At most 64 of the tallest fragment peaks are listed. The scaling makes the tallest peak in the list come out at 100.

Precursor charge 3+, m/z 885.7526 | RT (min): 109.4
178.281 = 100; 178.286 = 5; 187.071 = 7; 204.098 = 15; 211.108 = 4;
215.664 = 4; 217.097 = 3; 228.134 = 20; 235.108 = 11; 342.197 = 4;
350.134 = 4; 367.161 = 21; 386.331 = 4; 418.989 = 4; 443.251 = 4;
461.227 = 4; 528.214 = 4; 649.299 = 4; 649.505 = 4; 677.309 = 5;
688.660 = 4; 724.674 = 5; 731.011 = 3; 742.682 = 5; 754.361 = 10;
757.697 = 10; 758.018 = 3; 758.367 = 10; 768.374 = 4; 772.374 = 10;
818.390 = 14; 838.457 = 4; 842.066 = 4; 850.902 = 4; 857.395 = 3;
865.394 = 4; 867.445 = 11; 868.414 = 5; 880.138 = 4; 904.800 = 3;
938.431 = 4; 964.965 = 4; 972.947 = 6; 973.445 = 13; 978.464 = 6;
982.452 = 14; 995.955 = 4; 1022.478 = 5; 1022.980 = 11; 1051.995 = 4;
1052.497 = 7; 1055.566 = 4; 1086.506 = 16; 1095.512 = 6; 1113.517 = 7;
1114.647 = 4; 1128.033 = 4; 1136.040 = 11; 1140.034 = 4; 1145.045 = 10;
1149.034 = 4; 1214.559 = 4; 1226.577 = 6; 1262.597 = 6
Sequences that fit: {"LNPDENAIETAVHVMTGYFSVYAN": "fairly high"}
Elemental formula: C118H175N29O39S; Cleavages seen: 7 of 23; Organism: Bacillus subtilis; Order not shown by the fragments: L1-N2, P3-T16, G17-Y18, A23-N24
Peak annotations: y2 = 204.098; y3 = 367.161; y22^2 = 1214.559; b2 = 228.134; b16^2 = 868.414; b18^2 = 978.464; b19^2 = 1051.995; b20^2 = 1095.512; b21^2 = 1145.045; b22^2 = 1226.577; y2-NH3 = 187.071; y3-NH3 = 350.134; b2-NH3 = 211.108; b20-H2O^2 = 1086.506; b21-H2O^2 = 1136.040; b19^2 isotope = 1052.497

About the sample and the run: The material is from Bacillus subtilis subsp. subtilis str. 168. Sample conditions: strain: 168; material: cells, soluble proteome; treatment: in-cell crosslinking with DSSO; extract: crosslinked peptides enriched by cation exchange and size exclusion chromatography. The digest was prepared with trypsin. Run on Orbitrap Fusion Lumos.